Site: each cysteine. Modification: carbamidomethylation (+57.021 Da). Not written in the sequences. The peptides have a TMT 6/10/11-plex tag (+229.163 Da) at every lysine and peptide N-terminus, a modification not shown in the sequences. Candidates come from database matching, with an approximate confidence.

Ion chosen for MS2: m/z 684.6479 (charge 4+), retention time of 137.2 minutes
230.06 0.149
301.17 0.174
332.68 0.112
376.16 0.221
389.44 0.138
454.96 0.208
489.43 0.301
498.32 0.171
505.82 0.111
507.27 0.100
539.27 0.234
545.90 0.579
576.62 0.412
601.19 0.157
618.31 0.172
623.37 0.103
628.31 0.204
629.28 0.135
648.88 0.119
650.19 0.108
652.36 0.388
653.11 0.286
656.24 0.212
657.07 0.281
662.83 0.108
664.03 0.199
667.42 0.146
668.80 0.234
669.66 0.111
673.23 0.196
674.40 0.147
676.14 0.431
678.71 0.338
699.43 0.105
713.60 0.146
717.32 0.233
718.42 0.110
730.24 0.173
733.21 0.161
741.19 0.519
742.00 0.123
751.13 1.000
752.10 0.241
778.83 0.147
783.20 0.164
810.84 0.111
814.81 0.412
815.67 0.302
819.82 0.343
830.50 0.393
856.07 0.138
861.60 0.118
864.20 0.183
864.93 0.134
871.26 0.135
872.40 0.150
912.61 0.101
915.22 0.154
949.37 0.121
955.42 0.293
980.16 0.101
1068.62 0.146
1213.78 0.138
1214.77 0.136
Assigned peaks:
m/z 332.68: b4^2
m/z 376.16: y1
m/z 389.44: b5^2
m/z 454.96: b6^2
m/z 498.32: b7^2
m/z 539.27: y2
m/z 576.62: b12^3
m/z 628.31: b9^2
m/z 652.36: y3
m/z 657.07: b10^2
m/z 733.21: b16^3
m/z 741.19: y9^2
m/z 814.81: y10^2
m/z 864.20: b12^2
m/z 871.26: y11^2
m/z 912.61: y5 or b13^2
m/z 980.16: y13^2
Best hit: EPAHLMSLFGGKPM[+15.9949]IIYK 0.99
Mods: oxidation on M14
Molecular formula: C119[13C]12H210N25[15N]3O30S2
Mass error: +3.7 ppm
Backbone bonds with an ion: 11 of 17
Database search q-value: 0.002
Observed mass: 2734.562 Da
Order not shown by the fragments: E1-H4, G11-K12, P13-I15

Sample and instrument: The sample derives from Homo sapiens. Proteolysis: trypsin. How were the spectra acquired? On Orbitrap Fusion, using CID. Fragment masses are of low resolution, good to about 0.5 m/z.